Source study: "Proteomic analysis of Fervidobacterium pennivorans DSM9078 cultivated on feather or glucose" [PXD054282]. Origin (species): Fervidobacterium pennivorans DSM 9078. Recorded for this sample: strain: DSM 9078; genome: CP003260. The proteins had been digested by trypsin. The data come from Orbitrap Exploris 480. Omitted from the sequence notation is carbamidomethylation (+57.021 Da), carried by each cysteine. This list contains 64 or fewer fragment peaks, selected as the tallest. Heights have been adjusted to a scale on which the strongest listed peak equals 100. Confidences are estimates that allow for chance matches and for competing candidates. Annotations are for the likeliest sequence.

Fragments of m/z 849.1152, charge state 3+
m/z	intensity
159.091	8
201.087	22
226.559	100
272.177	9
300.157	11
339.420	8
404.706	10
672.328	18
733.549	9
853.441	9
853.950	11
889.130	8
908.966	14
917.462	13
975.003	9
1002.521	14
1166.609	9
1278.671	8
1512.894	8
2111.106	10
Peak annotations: imm W (159.091); b2 (201.087); y2 (272.177); b3 (300.157); y6 (672.328); y15²⁺ (853.441); y15²⁺ iso1 (853.950); y16-NH3²⁺ (908.966); y16²⁺ (917.462); y9 (1002.521); y11 (1278.671)
Leading candidate: AEVWLLQGIEQIYTTKPDTSPR - 0.90
Mass error: +0.5 ppm | Matched intensity: 44% | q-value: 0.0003 | Source protein: pullulanase (Ferpe_1793, H9UEA3) | Protein positions: 113-134 | Neutral mass: 2544.324 Da